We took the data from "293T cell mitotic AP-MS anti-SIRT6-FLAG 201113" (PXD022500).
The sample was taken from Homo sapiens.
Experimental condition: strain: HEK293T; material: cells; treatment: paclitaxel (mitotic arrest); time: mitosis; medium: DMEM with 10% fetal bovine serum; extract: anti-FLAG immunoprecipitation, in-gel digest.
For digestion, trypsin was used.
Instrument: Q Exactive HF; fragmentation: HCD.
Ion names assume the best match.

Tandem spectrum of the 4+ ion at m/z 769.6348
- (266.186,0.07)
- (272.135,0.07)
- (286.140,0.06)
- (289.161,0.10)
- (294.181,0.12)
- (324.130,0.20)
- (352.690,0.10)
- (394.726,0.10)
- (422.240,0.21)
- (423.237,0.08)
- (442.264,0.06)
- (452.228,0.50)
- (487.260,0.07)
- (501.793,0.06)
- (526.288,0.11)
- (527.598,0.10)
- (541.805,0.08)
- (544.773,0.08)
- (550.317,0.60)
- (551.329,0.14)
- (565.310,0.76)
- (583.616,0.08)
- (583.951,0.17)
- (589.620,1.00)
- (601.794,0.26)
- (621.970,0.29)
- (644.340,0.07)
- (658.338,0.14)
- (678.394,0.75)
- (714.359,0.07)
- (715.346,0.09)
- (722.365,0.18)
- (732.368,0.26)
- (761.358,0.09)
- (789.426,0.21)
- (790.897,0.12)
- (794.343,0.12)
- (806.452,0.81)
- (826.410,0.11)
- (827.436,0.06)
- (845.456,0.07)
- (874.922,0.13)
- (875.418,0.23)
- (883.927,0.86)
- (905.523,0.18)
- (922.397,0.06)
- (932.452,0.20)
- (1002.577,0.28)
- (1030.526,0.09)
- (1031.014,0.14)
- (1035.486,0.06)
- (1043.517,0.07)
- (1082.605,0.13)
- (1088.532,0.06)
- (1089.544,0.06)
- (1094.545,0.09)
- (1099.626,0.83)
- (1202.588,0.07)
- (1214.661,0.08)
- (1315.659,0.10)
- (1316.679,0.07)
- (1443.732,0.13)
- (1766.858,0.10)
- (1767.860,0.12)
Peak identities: no assignments
What it could be: not identified
Precursor neutral mass: 3074.510 Da